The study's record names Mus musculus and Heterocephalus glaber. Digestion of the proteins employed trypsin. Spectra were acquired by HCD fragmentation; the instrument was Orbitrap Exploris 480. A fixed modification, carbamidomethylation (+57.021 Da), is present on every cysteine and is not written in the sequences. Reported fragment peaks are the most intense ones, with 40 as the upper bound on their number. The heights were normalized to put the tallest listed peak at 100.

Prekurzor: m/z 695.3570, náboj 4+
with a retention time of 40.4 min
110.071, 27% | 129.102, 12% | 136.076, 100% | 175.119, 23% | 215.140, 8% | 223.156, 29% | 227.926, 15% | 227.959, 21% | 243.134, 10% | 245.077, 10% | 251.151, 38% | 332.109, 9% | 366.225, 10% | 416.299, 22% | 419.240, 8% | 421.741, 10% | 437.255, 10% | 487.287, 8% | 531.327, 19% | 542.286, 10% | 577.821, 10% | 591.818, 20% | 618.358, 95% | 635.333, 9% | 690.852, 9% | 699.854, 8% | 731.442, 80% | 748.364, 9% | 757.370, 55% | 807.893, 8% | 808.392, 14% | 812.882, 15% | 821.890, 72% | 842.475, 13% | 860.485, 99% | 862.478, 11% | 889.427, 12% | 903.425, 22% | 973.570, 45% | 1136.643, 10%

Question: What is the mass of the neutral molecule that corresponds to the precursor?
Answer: The neutral mass is 2777.399 Da, from (m/z − 1.00728) × 4.

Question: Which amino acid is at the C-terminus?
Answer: The residue is arginine (R).

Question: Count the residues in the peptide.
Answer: Its length is 24 residues.

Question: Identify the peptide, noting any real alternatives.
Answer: HLSVKEGQGFVSEDEYLEISDIKR (0.99)

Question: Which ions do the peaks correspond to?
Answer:
mz,ion
136.076,imm(Y)
860.485,y7
618.358,y5
731.442,y6
821.890,b15++
757.370,b14++
973.570,y8
251.151,b2
223.156,a2
110.071,imm(H)
175.119,y1
903.425,b16++
416.299,y3
591.818,b11++
531.327,y4
812.882,b15-H2O++
842.475,y7-H2O
421.741,y7-H2O++
542.286,b10++
243.134,int. LE
366.225,y6++
245.077,int. ED
437.255,b4
1136.643,y9
332.109,int. SED
748.364,b14-H2O++
635.333,b12++
690.852,y11++
215.140,int. LE-CO
699.854,b13++
487.287,y8++
419.240,b4-H2O